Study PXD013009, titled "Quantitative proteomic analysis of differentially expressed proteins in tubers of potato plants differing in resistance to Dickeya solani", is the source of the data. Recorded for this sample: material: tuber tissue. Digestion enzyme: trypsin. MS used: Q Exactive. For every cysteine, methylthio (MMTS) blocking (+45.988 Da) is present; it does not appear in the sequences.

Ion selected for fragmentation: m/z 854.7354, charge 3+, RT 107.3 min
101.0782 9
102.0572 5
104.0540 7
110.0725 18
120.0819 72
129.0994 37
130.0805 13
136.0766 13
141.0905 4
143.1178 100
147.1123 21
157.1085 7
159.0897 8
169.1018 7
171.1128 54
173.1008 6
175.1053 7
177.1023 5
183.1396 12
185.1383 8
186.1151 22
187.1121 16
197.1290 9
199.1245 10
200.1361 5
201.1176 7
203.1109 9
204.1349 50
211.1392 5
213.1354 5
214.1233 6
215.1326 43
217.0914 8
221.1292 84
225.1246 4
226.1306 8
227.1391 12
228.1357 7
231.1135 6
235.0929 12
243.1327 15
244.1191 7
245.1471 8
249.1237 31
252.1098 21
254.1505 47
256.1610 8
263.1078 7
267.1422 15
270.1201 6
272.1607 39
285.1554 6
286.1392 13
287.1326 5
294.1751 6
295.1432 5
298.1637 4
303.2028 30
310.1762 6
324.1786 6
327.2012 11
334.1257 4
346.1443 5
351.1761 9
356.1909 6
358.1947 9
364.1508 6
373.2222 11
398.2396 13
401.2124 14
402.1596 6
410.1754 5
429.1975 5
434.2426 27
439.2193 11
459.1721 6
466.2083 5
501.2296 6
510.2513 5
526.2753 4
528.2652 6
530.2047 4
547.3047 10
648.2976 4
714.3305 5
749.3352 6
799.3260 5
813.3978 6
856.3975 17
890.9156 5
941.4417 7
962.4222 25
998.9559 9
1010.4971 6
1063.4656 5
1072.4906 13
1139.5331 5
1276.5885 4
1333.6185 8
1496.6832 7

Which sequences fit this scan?
  GITFFDTANVYGHEGYNEIMVGK (99%)

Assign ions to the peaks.
147.1123 -> y1+, 204.1349 -> y2+, 303.2028 -> y3+, 434.2426 -> y4+, 1010.4971 -> y9+, 1139.5331 -> y10+, 1276.5885 -> y11+, 1333.6185 -> y12+, 1496.6832 -> y13+, 890.9156 -> y16++, 941.4417 -> y17++, 998.9559 -> y18++, 1072.4906 -> y19++, 171.1128 -> b2+, 272.1607 -> b3+, 254.1505 -> b3-H2O+, 143.1178 -> a2+, 221.1292 -> int TF-CO, 225.1246 -> int EI-H2O, 231.1135 -> int TF-H2O, 243.1327 -> int EI, 249.1237 -> int TF, 285.1554 -> int ANV, 287.1326 -> int TAN, 295.1432 -> int FF, 364.1508 -> int FDT, 402.1596 -> int DTAN, 104.0540 -> imm(M), 110.0725 -> imm(H), 120.0819 -> imm(F), 136.0766 -> imm(Y)

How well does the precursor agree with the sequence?
The deviation from the calculated m/z of 854.7372 is -2.1 ppm.

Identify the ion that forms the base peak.
The ion a2+ accounts for m/z 143.1178: the first 2 residues (GI), charge 1+, minus CO.

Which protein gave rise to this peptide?
NADP-dependent oxidoreductase domain-containing protein (KY290_009461, A0ABQ7WDF9), residues 55 to 77; the same sequence is also encoded elsewhere (other genes: 3).

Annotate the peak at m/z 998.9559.
The ion y18++ gives the peak at m/z 998.9559; it corresponds to the last 18 residues (DTANVYGHEGYNEIMVGK), charge 2+.